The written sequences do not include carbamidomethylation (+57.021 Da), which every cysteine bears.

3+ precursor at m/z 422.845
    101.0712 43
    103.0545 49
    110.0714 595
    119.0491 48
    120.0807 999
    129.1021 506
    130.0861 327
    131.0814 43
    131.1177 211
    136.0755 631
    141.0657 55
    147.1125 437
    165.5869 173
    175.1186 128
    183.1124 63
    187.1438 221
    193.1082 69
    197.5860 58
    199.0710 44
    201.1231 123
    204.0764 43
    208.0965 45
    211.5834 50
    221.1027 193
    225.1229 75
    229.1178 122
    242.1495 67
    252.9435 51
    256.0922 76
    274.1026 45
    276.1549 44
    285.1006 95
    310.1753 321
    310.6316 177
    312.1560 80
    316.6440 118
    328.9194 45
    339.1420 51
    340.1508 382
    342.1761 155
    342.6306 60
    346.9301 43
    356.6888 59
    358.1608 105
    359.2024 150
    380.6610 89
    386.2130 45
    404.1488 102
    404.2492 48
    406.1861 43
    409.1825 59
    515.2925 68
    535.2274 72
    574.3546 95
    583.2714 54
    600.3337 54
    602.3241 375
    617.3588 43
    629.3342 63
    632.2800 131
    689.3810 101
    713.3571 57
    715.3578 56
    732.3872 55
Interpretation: HM[+15.9949]HFDGTDYK, near certain, 98%
Modified residues: oxidation on M2 | Elemental formula: C55H75N15O18S | Share of listed intensity explained: 51% | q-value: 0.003 | From protein: Pro-epidermal growth factor (Egf, P07522) | Organism: Rattus norvegicus | Stretches of unproven order: H1-M2, F4-D5, G6-D8
Peaks accounted for: [(147.1125, "y1 +K"), (310.1753, "y2 +Y"), (583.2714, "y5 +GTD"), (285.1006, "b2 +HM[+15.9949]"), (211.5834, "b3^2 +H"), (342.6306, "b5^2 +FD"), (129.1021, "y1-H2O"), (130.0861, "y1-NH3"), (221.1027, "b2-CH4SO"), (358.1608, "b3-CH4SO"), (404.1488, "b3-H2O"), (256.0922, "internal DGT-H2O"), (274.1026, "internal DGT"), (110.0714, "immonium H"), (120.0807, "immonium F"), (136.0755, "immonium Y")]

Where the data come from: This sample is of Rattus norvegicus origin. Recorded for this sample: method: nanoLC-MS/MS, data-dependent acquisition, label-free. enzyme=trypsin.